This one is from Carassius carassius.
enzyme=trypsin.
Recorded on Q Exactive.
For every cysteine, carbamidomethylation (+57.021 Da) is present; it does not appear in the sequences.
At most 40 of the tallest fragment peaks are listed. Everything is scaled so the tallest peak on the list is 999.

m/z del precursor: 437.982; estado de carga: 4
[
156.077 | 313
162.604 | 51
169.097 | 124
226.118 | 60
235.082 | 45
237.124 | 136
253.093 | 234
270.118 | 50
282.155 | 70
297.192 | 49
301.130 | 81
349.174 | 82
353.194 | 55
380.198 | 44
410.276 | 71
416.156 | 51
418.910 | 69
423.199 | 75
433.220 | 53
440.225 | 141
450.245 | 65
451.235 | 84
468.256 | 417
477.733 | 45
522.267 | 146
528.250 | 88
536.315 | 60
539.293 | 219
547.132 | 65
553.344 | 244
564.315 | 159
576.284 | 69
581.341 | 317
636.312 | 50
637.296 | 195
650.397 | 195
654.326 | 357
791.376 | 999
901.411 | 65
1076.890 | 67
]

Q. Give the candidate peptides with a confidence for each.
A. GNKPAILTYHDVGLNH - 0.99

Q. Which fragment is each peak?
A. {"156.077": "y1 +H", "270.118": "y2 +N", "440.225": "y4 +GL", "539.293": "y5 +V", "654.326": "y6 +D", "791.376": "y7 +H", "477.733": "y8 2+ +Y", "528.250": "y9 2+ +T", "468.256": "b5", "581.341": "b6 +I", "253.093": "y2-NH3", "423.199": "y4-NH3", "522.267": "y5-NH3", "636.312": "y6-H2O", "637.296": "y6-NH3", "576.284": "y10-NH3 2+", "282.155": "b3-H2O", "380.198": "b4-NH3", "450.245": "b5-H2O", "451.235": "b5-NH3", "226.118": "b5-NH3 2+", "564.315": "b6-NH3", "553.344": "a6", "169.097": "internal PA", "297.192": "internal KPA", "301.130": "internal YH", "410.276": "internal KPAI", "416.156": "internal YHD"}